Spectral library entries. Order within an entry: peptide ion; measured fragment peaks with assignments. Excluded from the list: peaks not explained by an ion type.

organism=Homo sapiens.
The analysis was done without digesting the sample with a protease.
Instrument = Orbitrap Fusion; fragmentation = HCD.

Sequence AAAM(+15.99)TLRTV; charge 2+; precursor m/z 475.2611
1) 86.096;32.7 (L/I immonium)
2) 112.087;8.7 (R-NH3 immonium)
3) 115.086;91.9 (a2)
4) 143.081;90.8 (b2)
5) 201.123;8.0 (y2-H2O)
6) 214.119;29.9 (b3)
7) 219.080;14.5 (internal AM(+15.99))
8) 219.134;32.4 (y2)
9) 359.700;15.3 (y6-H2O^2+)
10) 368.705;13.8 (y6^2+)
11) 372.225;21.6 (y7-CH4SO^2+)
12) 375.235;24.3 (y3)
13) 395.219;20.9 (y7-H2O^2+)
14) 404.224;54.8 (y7^2+)
15) 416.721;15.4 (b8^2+)
16) 439.742;12.7 (y8^2+)
17) 443.260;14.7 (precursor-CH4SO^2+)
18) 466.256;48.3 (precursor-H2O^2+)
19) 488.319;45.7 (y4)
20) 571.356;20.4 (y5-H2O)
21) 589.368;100.0 (y5)
22) 672.405;39.0 (y6-CH4SO)
23) 718.387;12.9 (y6-H2O)
24) 731.389;18.2 (b7)
25) 736.403;41.9 (y6)
26) 743.442;37.5 (y7-CH4SO)
27) 807.442;65.0 (y7)
Match confidence: firm, 99%

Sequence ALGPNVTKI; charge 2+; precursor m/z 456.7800
1) 84.081;9.6 (K-NH3 immonium)
2) 86.096;85.3 (L/I immonium)
3) 87.055;14.5 (N immonium)
4) 127.087;14.0 (internal GP-CO)
5) 132.102;10.9 (y1)
6) 143.118;1.8 (internal LG-CO)
7) 155.082;8.4 (internal GP)
8) 157.134;91.1 (a2)
9) 171.113;2.0 (internal LG)
10) 184.108;1.9 (internal PN-CO)
11) 185.129;42.3 (b2)
12) 186.124;3.5 (internal NV-CO)
13) 212.103;14.3 (internal PN)
14) 212.140;2.7 (internal TK-H2O)
15) 214.119;2.2 (internal NV)
16) 230.150;12.4 (internal TK)
17) 242.150;7.6 (b3)
18) 243.171;2.3 (y2-NH3)
19) 260.197;14.2 (y2)
20) 269.125;10.6 (internal GPN)
21) 311.172;5.6 (internal PNV)
22) 327.695;1.9 (y6-NH3^2+)
23) 336.208;13.8 (y6^2+)
24) 356.206;1.8 (y7-NH3^2+)
25) 361.245;12.9 (y3)
26) 364.719;25.8 (y7^2+)
27) 368.193;8.4 (internal GPNV)
28) 391.232;4.7 (b8^2+)
29) 412.219;2.6 (internal PNVT)
30) 421.261;5.9 (y8^2+)
31) 447.774;9.3 (precursor-H2O^2+)
32) 460.313;5.3 (y4)
33) 540.315;2.3 (internal PNVTK)
34) 552.315;4.2 (b6)
35) 574.356;7.3 (y5)
36) 635.351;2.1 (b7-H2O)
37) 653.362;6.2 (b7)
38) 671.409;14.4 (y6)
39) 710.419;4.3 (y7-H2O)
40) 728.430;100.0 (y7)
41) 781.455;8.3 (b8)
42) 841.513;2.7 (y8)
Match confidence: firm, 99%

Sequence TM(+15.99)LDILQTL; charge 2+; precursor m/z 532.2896
1) 84.044;22.6 (Q-NH3 immonium)
2) 86.096;100.0 (L/I immonium)
3) 101.071;15.2 (Q immonium)
4) 132.102;41.2 (y1)
5) 185.092;6.0 (b2-CH4SO)
6) 201.123;5.1 (internal LD-CO)
7) 215.139;7.1 (y2-H2O)
8) 229.118;5.5 (internal LD)
9) 233.149;56.1 (y2)
10) 242.150;5.4 (internal LQ)
11) 249.090;26.0 (b2)
12) 261.127;5.1 (internal M(+15.99)L)
13) 298.176;6.4 (b3-CH4SO)
14) 342.203;6.2 (internal LDI)
15) 343.198;10.9 (y3-H2O)
16) 361.208;6.3 (y3)
17) 362.175;5.2 (b3)
18) 376.154;6.6 (internal M(+15.99)LD)
19) 459.190;6.3 (b4-H2O)
20) 474.292;5.0 (y4)
21) 477.201;25.4 (b4)
22) 523.284;73.2 (precursor-H2O^2+)
23) 562.291;7.8 (a5)
24) 572.274;7.0 (b5-H2O)
25) 590.285;30.7 (b5)
26) 703.369;22.8 (b6)
27) 797.478;5.4 (y7-H2O)
28) 813.416;4.9 (b7-H2O)
29) 831.427;36.2 (b7)
30) 914.463;7.5 (b8-H2O)
31) 932.472;9.8 (b8)
Match confidence: firm, 99%